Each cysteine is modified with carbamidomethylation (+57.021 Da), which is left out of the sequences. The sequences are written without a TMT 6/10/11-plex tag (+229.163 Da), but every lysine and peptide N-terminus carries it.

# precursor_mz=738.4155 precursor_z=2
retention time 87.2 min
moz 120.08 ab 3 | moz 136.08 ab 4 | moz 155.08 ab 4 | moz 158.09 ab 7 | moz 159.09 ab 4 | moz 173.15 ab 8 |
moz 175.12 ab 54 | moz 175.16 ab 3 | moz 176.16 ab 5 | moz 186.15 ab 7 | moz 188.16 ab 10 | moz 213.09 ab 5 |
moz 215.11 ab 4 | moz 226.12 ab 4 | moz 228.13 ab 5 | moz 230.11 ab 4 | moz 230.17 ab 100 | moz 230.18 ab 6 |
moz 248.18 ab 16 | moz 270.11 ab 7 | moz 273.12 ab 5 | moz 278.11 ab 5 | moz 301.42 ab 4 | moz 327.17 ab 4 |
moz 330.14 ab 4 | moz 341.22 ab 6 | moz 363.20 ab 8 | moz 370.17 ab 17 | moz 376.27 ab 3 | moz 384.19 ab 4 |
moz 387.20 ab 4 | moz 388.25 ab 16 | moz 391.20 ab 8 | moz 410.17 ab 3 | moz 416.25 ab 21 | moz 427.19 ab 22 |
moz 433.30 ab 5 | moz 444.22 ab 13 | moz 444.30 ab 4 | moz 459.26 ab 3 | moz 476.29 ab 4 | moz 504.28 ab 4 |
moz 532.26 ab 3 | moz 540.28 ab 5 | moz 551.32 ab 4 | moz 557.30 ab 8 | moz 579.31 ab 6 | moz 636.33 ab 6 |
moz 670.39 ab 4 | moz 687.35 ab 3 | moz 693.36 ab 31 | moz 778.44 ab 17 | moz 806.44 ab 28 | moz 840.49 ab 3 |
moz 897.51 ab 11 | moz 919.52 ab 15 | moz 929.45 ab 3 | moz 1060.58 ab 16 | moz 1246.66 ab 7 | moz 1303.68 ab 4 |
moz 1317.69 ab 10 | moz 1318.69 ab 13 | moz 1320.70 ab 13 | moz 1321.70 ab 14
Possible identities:
* WYGGILLGPDR, 0.99
Modified residues: only the fixed ones
Theoretical neutral mass: 1474.8135 Da
Mass error: +2.0 ppm
Matched intensity: 71%
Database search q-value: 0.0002
Protein: Protein IMPACT (Impact, O55091)
Position in protein: 266-276
Precursor neutral mass: 1474.816 Da
Assignments:
moz 120.08 ab 3 ion n/a | moz 136.08 ab 4 ion Imm-Y | moz 155.08 ab 4 ion int GP | moz 158.09 ab 7 ion y1-NH3 | moz 159.09 ab 4 ion Imm-W | moz 173.15 ab 8 ion n/a |
moz 175.12 ab 54 ion y1 | moz 175.16 ab 3 ion n/a | moz 176.16 ab 5 ion n/a | moz 186.15 ab 7 ion n/a | moz 188.16 ab 10 ion n/a | moz 213.09 ab 5 ion int PD |
moz 215.11 ab 4 ion n/a | moz 226.12 ab 4 ion n/a | moz 228.13 ab 5 ion int GGI | moz 230.11 ab 4 ion n/a | moz 230.17 ab 100 ion cleaved tag | moz 230.18 ab 6 ion n/a |
moz 248.18 ab 16 ion n/a | moz 270.11 ab 7 ion int GPD | moz 273.12 ab 5 ion y2-NH3 | moz 278.11 ab 5 ion int YGG | moz 301.42 ab 4 ion n/a | moz 327.17 ab 4 ion n/a |
moz 330.14 ab 4 ion n/a | moz 341.22 ab 6 ion int GGIL | moz 363.20 ab 8 ion n/a | moz 370.17 ab 17 ion y3-NH3 | moz 376.27 ab 3 ion n/a | moz 384.19 ab 4 ion n/a |
moz 387.20 ab 4 ion y3 | moz 388.25 ab 16 ion a1 | moz 391.20 ab 8 ion int YGGI | moz 410.17 ab 3 ion n/a | moz 416.25 ab 21 ion b1 | moz 427.19 ab 22 ion y4-NH3 |
moz 433.30 ab 5 ion n/a | moz 444.22 ab 13 ion y4 | moz 444.30 ab 4 ion n/a | moz 459.26 ab 3 ion n/a | moz 476.29 ab 4 ion n/a | moz 504.28 ab 4 ion n/a |
moz 532.26 ab 3 ion n/a | moz 540.28 ab 5 ion y5-NH3 | moz 551.32 ab 4 ion a2 | moz 557.30 ab 8 ion y5 | moz 579.31 ab 6 ion b2 | moz 636.33 ab 6 ion b3 |
moz 670.39 ab 4 ion y6 | moz 687.35 ab 3 ion n/a | moz 693.36 ab 31 ion b4 | moz 778.44 ab 17 ion a5 | moz 806.44 ab 28 ion b5 | moz 840.49 ab 3 ion y8 |
moz 897.51 ab 11 ion y9 | moz 919.52 ab 15 ion b6 | moz 929.45 ab 3 ion n/a | moz 1060.58 ab 16 ion y10 | moz 1246.66 ab 7 ion n/a | moz 1303.68 ab 4 ion n/a |
moz 1317.69 ab 10 ion n/a | moz 1318.69 ab 13 ion n/a | moz 1320.70 ab 13 ion n/a | moz 1321.70 ab 14 ion n/a

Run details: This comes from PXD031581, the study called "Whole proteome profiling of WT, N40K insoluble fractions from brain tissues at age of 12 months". The sample is from Mus musculus. Experimental condition: run type: fraction series; material: hippocampus; time: 12 months of age; extract: RIPA-insoluble fraction (8 M urea, 2% SDS); tmt mix: wild type and N40K transgenic; fraction: 30. The proteins had been digested by trypsin. How were the spectra acquired? On Q Exactive HF, using HCD.